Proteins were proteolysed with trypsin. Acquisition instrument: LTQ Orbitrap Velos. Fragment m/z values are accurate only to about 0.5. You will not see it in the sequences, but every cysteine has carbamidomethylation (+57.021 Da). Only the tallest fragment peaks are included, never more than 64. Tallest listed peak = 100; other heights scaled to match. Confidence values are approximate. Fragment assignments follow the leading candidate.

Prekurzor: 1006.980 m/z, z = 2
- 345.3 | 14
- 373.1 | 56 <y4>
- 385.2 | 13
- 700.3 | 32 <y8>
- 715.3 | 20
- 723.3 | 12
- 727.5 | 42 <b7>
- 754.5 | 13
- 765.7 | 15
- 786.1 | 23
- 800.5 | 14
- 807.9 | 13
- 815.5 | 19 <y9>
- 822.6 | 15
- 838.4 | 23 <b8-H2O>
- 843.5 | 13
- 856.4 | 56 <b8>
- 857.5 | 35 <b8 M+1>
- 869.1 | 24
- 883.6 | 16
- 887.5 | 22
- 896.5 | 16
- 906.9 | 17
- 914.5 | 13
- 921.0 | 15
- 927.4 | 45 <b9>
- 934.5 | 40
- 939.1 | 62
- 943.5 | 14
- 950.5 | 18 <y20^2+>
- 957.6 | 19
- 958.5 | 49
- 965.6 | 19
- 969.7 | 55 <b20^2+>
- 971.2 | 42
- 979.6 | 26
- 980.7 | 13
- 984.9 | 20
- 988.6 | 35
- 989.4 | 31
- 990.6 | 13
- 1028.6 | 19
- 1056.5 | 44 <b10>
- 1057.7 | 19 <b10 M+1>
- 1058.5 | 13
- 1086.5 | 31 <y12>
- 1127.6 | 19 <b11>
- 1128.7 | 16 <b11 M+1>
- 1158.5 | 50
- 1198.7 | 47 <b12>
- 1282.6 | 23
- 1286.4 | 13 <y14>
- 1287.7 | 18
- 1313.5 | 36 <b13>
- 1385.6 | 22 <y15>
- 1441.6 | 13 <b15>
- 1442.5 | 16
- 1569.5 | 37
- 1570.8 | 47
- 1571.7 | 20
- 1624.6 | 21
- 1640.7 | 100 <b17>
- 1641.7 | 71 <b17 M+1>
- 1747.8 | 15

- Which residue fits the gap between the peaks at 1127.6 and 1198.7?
  The separation is 71.1, consistent with alanine (A) at residue mass 71.0.

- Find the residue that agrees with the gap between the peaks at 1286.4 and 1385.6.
  For a gap of 99.2, the match is valine (V), with residue mass 99.1.

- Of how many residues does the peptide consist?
  21 residues long.

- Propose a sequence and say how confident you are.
  1. LGKSNQVEAEAADAGQAPEAG - 0.99

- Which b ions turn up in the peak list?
  b7, b8, b9, b10, b11, b12, b13, b15, b17 and b20.